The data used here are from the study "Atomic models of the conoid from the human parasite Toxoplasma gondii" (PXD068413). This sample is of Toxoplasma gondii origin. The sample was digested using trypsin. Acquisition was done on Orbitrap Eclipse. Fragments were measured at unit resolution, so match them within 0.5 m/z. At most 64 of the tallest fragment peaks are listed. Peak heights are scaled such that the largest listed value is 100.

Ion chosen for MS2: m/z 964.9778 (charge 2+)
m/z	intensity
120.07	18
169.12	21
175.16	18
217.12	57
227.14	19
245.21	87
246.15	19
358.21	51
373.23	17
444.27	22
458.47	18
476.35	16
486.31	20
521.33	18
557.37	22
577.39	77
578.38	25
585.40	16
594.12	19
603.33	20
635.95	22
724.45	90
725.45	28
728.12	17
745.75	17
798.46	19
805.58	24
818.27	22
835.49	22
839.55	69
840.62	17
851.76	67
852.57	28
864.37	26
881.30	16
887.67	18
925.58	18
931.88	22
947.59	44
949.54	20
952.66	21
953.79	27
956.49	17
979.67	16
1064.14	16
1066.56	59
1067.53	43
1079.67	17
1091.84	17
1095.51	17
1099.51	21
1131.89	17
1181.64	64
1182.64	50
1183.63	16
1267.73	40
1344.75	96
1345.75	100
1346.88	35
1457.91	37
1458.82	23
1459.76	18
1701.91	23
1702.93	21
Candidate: AGVPFLYDNIDFPTGFR, probability 99%
Mods: none | Molecular formula: C92H129N21O25 | Monoisotopic mass: 1927.9468 Da | Precursor mass error: -3.0 ppm | Share of listed intensity explained: 52% | Bonds covered: 10 of 16 | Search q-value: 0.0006 | Protein's organism: Toxoplasma gondii | Residues whose order the peaks leave open: A1-V3, P4-F5, P13-F16
Marked peaks:
120.07	imm. F
175.16	y1
444.27	a5
557.37	a6
577.39	y5
578.38	y5 iso1
585.40	b6
724.45	y6
725.45	y6 iso1
835.49	a8
839.55	y7
840.62	y7 iso1
851.76	y14(2+)
949.54	a9
952.66	y8
1066.56	y9
1067.53	y9 iso1
1181.64	y10
1182.64	y10 iso1
1344.75	y11
1345.75	y11 iso1
1457.91	y12
1458.82	y12 iso1
1701.91	y14
1702.93	y14 iso1